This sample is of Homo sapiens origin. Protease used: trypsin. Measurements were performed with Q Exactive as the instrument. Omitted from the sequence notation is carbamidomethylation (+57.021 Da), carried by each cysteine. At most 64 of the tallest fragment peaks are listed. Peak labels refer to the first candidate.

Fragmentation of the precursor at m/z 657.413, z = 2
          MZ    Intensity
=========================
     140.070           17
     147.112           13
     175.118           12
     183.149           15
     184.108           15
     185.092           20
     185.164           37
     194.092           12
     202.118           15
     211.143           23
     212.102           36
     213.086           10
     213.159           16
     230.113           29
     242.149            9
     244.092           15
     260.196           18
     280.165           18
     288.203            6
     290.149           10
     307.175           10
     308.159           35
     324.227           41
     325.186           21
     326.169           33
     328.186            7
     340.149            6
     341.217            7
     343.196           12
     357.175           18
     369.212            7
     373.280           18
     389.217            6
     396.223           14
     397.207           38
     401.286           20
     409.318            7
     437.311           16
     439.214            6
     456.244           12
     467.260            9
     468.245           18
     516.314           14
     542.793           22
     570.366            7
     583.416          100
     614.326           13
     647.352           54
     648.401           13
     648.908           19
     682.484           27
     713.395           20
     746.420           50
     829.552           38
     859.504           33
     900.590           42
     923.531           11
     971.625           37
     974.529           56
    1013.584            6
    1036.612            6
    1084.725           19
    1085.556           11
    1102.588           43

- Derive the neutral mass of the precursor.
  1312.811 Da, found by subtracting 1.00728 from the m/z and multiplying the difference by 2.

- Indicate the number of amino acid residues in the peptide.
  12 residues in total.

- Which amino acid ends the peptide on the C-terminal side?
  Lysine, i.e. K.

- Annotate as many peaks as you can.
  147.112: y1 | 183.149: internal PL-CO | 202.118: a2 | 211.143: internal PL | 212.102: b2-H2O | 213.086: b2-NH3 | 230.113: b2 | 260.196: y2 | 290.149: internal AAF | 324.227: internal PLL | 325.186: b3-H2O | 326.169: b3-NH3 | 343.196: b3 | 373.280: y3 | 389.217: internal AAFV | 396.223: b4-H2O | 397.207: b4-NH3 | 437.311: internal PLLL | 467.260: b5-H2O | 468.245: b5-NH3 | 583.416: y5 | 614.326: b6-H2O | 648.401: precursor-H2O++ | 648.908: precursor-H2O++ 13C | 682.484: y6 | 713.395: b7-H2O | 829.552: y7 | 900.590: y8 | 923.531: b9-H2O | 971.625: y9 | 1036.612: b10-H2O

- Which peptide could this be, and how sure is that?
  * QTLAAFVPLLLK | almost certain, 99%

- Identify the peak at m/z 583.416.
  Peak at m/z 583.416, assigned y5: the last 5 residues (PLLLK), charge 1+.